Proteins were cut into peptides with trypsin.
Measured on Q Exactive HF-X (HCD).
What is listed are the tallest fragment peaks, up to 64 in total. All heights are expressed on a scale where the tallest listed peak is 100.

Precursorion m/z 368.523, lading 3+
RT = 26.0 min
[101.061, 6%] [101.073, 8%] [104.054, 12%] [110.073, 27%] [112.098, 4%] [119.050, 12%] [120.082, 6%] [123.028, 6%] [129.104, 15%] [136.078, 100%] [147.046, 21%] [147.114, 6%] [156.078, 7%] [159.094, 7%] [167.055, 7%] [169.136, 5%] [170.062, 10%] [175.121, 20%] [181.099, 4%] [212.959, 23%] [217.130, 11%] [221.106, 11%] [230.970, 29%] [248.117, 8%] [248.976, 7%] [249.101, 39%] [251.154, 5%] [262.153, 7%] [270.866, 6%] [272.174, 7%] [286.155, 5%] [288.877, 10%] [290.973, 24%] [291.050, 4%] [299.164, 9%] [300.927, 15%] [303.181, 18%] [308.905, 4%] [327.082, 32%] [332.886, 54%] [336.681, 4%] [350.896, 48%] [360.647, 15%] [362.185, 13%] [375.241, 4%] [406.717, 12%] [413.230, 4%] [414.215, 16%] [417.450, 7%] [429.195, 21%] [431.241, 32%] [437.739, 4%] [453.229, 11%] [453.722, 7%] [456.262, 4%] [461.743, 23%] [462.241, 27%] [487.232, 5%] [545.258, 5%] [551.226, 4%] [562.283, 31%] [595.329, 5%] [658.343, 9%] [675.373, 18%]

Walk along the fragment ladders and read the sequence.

Given a precursor m/z of 368.523 and a charge of 3+, the neutral mass equals 1102.547 Da.

The y-ion series, read from the C-terminus, with a start of 19.018 (water plus a proton):
y1 175.121: +156.103 = R
y2 303.181: +128.060 = Q
y3 431.241: +128.060 = Q
y4 562.283: +131.042 = M
y5 675.373: +113.090 = L/I
The gap from the last y ion to the whole peptide (MH+) is 428.18, which corresponds to residues left unassigned

So far the sequence reads {428.18}LMQQR, with masses in place of the unread parts. Each L may be isoleucine.

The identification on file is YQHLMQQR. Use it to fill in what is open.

The gap of 428.18 is YQH, calculated 428.181.
Its calculated mass is 1102.534 Da, and the precursor gives 1102.547.

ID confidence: near certain, 99%
Explained peaks:
* 101.073 = imm Q
* 104.054 = imm M
* 110.073 = imm H
* 136.078 = imm Y
* 175.121 = y1
* 286.155 = y2-NH3
* 303.181 = y2
* 406.717 = y6++
* 413.230 = y3-H2O
* 414.215 = y3-NH3
* 429.195 = b3
* 431.241 = y3
* 462.241 = y7-NH3++
* 545.258 = y4-NH3
* 562.283 = y4
* 658.343 = y5-NH3
* 675.373 = y5